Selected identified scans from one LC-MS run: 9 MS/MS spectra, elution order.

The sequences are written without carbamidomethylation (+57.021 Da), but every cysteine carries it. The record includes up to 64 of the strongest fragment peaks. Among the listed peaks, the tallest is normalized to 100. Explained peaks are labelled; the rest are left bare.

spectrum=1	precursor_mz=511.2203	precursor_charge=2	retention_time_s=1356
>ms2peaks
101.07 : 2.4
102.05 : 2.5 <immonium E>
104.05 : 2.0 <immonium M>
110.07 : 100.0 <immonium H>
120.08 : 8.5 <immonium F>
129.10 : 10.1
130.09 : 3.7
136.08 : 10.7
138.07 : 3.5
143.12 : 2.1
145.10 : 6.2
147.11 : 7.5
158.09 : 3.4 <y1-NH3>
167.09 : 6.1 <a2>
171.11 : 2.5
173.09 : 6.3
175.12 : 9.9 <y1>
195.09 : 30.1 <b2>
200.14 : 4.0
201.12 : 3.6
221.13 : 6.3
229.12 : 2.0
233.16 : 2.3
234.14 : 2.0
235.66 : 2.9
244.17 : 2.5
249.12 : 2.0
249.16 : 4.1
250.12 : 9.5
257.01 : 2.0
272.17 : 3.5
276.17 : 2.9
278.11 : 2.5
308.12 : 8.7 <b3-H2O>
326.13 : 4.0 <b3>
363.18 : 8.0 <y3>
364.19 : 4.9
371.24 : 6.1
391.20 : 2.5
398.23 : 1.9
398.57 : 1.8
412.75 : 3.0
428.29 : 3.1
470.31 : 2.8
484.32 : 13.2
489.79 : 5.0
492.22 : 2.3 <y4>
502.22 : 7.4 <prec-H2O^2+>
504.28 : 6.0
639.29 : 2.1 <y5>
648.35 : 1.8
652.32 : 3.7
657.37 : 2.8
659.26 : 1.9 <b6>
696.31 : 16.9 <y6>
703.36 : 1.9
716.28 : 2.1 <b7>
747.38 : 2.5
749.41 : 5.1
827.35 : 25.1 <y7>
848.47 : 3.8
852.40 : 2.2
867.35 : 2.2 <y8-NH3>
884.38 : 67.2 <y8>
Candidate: HGMGFEGMR
Certainty: 0.99
Runners-up: none

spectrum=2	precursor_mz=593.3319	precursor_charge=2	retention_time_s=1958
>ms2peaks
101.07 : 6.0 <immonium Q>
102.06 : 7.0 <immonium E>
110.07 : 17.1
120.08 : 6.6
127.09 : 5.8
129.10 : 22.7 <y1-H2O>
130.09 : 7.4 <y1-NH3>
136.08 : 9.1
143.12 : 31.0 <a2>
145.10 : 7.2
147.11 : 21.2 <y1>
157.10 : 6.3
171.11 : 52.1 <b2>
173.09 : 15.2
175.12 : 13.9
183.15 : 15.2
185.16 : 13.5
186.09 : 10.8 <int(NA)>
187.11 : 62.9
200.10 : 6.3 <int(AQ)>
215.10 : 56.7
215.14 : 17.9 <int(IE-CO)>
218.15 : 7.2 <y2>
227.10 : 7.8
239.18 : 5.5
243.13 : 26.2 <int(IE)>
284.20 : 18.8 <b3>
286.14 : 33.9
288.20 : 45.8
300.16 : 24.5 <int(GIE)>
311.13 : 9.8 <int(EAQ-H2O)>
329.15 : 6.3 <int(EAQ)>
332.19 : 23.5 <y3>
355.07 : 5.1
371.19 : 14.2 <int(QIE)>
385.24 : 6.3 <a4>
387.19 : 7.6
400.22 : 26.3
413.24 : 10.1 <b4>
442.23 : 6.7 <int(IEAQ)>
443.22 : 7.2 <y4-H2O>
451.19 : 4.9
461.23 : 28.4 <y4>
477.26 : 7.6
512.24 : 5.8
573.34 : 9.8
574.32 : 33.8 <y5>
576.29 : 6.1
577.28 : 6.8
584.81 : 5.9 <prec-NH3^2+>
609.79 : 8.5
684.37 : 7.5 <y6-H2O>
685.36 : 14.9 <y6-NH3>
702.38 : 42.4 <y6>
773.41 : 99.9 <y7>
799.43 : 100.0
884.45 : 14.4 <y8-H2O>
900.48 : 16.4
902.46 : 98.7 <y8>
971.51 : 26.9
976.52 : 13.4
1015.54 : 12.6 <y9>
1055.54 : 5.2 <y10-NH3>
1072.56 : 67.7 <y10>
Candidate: IGIEAQIENAK
Certainty: 0.90
Runners-up: none
Further peaks fit a co-eluting peptide: DVATPEVADIR (2+), giving y1 175.12, b2 215.10, b3 286.14, y2 288.20, b4 387.19, y5 573.34, y7 799.43, y8 900.48, y9 971.51

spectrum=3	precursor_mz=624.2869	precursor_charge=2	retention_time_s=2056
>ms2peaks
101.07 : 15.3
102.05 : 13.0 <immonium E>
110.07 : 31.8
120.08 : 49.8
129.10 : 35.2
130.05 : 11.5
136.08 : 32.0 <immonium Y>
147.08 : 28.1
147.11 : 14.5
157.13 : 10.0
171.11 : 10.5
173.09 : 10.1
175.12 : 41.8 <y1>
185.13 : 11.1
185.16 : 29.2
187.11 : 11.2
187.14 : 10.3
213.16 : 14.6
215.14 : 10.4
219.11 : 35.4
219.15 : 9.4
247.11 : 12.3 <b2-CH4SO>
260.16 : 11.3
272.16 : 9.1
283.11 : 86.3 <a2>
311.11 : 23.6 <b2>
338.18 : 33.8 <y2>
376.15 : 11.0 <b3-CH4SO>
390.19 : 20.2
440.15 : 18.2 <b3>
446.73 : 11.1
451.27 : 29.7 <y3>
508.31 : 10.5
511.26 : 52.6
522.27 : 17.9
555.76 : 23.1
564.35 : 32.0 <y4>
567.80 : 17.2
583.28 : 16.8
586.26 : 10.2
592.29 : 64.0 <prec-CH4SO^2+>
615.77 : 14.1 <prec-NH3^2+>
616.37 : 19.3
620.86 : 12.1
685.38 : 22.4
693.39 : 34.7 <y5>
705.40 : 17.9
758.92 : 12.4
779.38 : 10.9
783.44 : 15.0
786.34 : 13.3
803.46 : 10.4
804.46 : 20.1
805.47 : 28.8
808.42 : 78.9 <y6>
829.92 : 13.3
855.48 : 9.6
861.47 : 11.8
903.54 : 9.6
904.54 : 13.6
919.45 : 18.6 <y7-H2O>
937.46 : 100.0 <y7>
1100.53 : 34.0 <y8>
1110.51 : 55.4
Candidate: M[Oxidation]YEDELIYR
Certainty: 0.99
Runners-up: none

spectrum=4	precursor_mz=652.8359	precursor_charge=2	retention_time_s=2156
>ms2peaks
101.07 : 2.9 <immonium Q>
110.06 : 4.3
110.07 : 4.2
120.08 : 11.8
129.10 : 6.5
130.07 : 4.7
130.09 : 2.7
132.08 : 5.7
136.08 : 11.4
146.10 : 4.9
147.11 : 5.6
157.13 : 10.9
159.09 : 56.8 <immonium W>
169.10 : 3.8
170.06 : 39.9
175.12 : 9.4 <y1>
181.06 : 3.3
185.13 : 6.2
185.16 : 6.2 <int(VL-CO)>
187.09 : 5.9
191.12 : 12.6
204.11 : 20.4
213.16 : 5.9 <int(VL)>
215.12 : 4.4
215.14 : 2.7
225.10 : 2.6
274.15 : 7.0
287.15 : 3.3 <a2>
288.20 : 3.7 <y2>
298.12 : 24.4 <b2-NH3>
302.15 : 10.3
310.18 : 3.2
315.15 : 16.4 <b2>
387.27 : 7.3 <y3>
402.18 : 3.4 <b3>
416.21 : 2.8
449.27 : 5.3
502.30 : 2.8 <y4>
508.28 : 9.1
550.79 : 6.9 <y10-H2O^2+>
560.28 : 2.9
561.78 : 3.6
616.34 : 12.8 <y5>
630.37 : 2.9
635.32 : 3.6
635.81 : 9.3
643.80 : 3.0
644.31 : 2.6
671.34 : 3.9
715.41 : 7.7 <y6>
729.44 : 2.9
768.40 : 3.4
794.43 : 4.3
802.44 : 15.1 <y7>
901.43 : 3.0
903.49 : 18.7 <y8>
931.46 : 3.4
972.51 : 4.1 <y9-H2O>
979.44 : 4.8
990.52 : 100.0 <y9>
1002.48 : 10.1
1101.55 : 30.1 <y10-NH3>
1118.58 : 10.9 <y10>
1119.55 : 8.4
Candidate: WQSTSVNDVLR
Certainty: 0.99
Runners-up: none

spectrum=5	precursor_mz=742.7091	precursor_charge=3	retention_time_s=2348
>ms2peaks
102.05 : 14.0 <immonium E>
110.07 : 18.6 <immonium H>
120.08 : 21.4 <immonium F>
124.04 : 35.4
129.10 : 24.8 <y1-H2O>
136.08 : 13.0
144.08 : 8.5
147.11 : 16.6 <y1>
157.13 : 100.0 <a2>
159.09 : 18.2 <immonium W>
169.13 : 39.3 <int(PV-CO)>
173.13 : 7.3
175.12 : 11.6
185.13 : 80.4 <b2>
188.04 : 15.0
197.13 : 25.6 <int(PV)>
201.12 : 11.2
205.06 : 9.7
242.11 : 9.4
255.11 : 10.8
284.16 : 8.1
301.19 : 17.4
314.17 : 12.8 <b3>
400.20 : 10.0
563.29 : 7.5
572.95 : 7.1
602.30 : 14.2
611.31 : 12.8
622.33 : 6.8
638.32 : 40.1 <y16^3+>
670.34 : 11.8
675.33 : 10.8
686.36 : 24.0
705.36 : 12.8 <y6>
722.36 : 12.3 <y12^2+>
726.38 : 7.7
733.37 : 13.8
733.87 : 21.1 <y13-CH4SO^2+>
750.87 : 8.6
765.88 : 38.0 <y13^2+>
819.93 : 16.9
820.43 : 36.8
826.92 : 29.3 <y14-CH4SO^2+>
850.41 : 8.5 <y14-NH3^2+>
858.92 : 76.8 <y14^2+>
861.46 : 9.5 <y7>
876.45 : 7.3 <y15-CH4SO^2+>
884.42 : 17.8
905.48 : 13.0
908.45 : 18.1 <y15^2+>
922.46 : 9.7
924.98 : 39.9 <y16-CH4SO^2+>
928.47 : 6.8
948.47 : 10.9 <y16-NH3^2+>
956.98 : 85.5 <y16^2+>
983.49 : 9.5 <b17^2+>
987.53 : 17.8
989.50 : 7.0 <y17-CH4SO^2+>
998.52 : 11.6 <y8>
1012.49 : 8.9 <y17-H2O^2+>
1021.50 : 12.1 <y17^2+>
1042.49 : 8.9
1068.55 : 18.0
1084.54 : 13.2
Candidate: ALEPVWSNM[Oxidation]ALHRPAEFNK
Certainty: 0.99
Runners-up: none

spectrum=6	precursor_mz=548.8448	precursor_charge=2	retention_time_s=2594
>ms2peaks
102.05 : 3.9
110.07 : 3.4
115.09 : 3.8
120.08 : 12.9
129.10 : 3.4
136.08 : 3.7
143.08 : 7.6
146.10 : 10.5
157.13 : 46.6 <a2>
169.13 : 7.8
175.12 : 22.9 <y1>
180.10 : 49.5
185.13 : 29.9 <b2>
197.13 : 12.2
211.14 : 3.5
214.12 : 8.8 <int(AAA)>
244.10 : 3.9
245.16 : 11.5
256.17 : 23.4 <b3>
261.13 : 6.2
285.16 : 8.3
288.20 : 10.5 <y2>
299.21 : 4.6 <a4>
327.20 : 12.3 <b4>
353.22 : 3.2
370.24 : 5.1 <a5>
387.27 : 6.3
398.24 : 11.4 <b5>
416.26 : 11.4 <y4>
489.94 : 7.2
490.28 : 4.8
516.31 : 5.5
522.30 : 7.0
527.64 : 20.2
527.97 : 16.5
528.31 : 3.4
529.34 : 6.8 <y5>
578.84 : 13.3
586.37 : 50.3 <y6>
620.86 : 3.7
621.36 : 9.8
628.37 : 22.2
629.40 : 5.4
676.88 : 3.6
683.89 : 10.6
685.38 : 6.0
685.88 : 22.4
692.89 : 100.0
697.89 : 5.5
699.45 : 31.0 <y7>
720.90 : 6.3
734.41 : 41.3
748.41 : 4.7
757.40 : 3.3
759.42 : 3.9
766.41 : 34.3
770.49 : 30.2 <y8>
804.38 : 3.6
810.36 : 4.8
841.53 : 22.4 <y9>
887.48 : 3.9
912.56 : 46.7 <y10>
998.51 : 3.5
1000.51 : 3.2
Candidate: AIAAALGLGAIR
Certainty: 0.99
Runners-up: none

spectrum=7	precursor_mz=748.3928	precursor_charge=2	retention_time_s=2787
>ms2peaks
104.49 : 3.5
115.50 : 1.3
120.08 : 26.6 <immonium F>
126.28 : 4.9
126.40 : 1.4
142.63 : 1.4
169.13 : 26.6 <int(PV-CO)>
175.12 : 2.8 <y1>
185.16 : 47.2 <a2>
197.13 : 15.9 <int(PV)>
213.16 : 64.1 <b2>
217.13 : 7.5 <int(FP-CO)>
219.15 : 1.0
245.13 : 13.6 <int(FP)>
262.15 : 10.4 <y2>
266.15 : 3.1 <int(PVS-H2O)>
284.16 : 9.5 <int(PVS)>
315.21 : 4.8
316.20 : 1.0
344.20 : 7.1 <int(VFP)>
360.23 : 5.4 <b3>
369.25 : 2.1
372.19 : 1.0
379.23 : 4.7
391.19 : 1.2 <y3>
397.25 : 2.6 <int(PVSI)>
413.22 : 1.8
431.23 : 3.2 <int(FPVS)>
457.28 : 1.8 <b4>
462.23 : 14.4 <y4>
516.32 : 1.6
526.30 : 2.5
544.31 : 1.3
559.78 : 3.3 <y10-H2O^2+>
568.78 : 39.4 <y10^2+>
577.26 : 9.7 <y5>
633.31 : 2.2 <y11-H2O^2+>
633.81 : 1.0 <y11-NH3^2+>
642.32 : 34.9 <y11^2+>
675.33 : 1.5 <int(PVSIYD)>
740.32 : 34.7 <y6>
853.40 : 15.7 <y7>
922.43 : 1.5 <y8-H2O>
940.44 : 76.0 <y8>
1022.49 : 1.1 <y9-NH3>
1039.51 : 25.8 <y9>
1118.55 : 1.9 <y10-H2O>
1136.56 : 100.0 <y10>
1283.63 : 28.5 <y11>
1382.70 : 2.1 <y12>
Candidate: IVFPVSIYDAESR
Certainty: 0.99
Runners-up: none

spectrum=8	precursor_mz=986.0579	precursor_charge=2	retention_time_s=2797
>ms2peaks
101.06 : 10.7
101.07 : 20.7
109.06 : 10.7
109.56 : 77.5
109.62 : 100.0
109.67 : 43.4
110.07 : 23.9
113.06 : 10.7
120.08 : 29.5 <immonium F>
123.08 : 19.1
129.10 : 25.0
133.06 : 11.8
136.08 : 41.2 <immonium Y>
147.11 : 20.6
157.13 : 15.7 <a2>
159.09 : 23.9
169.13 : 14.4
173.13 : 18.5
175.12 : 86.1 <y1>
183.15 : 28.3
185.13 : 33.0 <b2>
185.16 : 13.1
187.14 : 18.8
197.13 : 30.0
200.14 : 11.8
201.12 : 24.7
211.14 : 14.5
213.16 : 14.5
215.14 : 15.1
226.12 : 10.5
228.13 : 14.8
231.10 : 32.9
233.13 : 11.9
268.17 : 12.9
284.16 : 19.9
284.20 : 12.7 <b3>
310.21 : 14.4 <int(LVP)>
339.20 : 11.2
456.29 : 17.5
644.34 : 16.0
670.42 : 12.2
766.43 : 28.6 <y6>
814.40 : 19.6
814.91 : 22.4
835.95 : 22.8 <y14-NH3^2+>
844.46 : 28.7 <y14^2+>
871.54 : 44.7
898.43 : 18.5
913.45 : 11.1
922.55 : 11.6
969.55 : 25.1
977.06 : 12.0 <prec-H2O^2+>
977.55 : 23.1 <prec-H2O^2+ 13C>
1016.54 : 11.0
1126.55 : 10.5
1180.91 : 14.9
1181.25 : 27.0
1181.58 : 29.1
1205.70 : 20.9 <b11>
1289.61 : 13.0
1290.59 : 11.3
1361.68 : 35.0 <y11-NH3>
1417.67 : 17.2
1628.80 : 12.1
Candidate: ALVPVLPTREEFPYAIR
Certainty: 0.90
Runners-up: none

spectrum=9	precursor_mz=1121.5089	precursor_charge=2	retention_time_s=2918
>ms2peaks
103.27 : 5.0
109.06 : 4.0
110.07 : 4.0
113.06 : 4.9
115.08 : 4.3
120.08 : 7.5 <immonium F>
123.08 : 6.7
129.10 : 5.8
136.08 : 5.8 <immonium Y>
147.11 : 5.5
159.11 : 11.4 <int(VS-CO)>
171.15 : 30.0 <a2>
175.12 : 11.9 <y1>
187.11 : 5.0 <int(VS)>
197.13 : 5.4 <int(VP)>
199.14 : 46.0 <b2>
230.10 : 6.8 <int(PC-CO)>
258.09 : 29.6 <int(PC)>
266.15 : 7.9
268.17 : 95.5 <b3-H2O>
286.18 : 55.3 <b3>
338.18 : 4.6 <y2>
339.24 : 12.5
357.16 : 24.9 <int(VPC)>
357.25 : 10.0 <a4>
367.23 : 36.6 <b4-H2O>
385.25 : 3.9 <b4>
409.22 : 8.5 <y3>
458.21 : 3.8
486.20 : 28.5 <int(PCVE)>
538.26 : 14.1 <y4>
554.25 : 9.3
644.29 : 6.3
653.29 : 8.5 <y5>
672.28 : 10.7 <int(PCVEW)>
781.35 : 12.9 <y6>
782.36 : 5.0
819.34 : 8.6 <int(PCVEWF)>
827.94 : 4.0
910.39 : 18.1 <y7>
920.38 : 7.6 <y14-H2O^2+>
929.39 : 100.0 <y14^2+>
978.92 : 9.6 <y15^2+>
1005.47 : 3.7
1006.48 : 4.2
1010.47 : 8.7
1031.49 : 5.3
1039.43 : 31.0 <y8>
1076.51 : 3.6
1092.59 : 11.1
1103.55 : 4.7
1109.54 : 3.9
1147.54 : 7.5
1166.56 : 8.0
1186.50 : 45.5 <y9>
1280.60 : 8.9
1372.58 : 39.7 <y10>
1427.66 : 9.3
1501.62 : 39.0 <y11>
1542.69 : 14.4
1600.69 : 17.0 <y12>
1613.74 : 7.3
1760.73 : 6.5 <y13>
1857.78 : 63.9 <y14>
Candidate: VVSVPCVEWFEEQDEAYR
Certainty: 0.99
Runners-up: none

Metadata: Digested with trypsin. Data were collected with HCD fragmentation on Orbitrap Exploris 480.